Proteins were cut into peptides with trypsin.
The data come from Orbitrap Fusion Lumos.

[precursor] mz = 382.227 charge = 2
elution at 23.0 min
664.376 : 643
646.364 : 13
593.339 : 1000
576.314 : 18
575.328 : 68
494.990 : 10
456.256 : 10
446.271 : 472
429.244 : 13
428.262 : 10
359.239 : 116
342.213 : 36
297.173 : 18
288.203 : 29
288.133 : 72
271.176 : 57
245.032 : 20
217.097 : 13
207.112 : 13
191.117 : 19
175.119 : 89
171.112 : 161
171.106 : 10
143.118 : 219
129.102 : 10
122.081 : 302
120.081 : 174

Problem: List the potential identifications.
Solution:
* FAVSALR (0.98)

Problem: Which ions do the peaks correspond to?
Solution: 175.12 is y1, 288.20 is y2, 359.24 is y3, 446.27 is y4, 271.18 is y2-NH3, 342.21 is y3-NH3, 428.26 is y4-H2O, 429.24 is y4-NH3, 191.12 is a2, 120.08 is imm. F

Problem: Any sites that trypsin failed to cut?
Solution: None.